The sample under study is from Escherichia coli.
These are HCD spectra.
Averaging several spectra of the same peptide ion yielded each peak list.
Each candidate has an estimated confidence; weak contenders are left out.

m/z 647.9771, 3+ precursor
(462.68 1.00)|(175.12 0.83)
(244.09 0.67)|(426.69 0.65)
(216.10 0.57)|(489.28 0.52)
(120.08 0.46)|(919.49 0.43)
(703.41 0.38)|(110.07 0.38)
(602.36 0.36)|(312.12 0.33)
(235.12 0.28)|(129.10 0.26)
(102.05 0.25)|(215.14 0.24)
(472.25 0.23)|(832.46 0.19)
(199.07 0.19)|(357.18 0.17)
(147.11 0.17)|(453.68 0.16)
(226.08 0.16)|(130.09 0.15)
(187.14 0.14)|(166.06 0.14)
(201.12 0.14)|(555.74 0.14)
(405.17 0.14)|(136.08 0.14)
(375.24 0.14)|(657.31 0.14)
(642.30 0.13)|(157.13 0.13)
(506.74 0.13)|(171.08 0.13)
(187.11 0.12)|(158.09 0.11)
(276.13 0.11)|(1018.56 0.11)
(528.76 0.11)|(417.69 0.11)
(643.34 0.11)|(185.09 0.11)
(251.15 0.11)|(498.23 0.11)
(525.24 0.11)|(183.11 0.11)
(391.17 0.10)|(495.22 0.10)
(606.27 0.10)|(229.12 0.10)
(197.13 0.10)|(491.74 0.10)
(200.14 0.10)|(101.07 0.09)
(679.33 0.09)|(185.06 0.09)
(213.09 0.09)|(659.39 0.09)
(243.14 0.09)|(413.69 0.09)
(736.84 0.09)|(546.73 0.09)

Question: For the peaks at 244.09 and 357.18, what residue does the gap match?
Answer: The spacing of 113.09 matches leucine or isoleucine (L/I), whose residue mass is 113.08.

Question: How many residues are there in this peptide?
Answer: 17 residues.

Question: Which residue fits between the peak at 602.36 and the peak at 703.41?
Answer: Measured gap 101.05 versus residue mass 101.05: a match to threonine (T).

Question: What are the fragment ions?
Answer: {"y1+": 175.12, "y3+": 375.24, "y4+": 489.28, "y5+": 602.36, "y6+": 703.41, "y7+": 832.46, "y8+": 919.49, "y9+": 1018.56, "y13++": 736.84, "b2+": 244.09, "b3+": 357.18, "y1-NH3+": 158.09, "y4-NH3+": 472.25, "b2-H2O+": 226.08, "a2+": 216.10, "precursor-NH3+++": 642.30, "immonium E": 102.05}

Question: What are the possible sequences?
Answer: NELLDVSDVSETINSIR with a potassium ion in place of a proton (+37.956 Da); the site is not settled, very high

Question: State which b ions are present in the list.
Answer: b2 and b3.

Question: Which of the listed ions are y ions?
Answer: y1, y3, y4, y5, y6, y7, y8, y9 and y13.

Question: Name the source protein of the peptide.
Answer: Protein translocase subunit SecA (secA, P10408), residues 664 to 680.